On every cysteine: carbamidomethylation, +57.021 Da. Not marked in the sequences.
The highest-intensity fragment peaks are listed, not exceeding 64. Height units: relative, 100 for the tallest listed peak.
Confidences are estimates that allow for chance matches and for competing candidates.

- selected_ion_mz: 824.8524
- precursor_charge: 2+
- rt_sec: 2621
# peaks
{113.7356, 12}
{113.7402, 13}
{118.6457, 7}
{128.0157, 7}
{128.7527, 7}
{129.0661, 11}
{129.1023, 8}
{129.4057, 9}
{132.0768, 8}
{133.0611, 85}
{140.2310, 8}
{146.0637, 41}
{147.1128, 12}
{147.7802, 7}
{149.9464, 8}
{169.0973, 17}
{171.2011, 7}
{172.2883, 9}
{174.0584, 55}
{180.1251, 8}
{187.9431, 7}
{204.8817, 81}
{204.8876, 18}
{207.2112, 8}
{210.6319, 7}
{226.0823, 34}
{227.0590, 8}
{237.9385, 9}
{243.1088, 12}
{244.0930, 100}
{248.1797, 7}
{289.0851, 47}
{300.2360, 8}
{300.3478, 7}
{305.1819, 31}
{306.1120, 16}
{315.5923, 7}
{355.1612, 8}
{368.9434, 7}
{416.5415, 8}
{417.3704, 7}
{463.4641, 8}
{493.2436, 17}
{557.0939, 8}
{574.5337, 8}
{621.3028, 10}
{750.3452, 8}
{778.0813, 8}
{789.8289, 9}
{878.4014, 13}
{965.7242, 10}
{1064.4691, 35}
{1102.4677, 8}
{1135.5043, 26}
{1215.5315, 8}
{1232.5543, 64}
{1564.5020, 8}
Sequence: [Acetyl]-MDQPAGEQEQGMGTK
Certainty: 99%
Alternatives: n/a
Calculated mass: 1647.6869 Da
Mass error: +2.0 ppm
Backbone bonds with an ion: 11 of 14
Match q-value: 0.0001
Precursor neutral mass: 1647.690 Da
Residues the ladder does not order: G6-E7, G11-M12, G13-T14
Interpreted peaks: 129.1023 y1-H2O, 146.0637 a1, 147.1128 y1, 174.0584 b1, 289.0851 b2, 305.1819 y3, 355.1612 int. PAGE, 493.2436 y5, 621.3028 y6, 750.3452 y7, 878.4014 y8, 1064.4691 y10, 1135.5043 y11, 1215.5315 y12-NH3, 1232.5543 y12

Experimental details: Proteins were cut into peptides with trypsin. For these measurements the instrument was Q Exactive.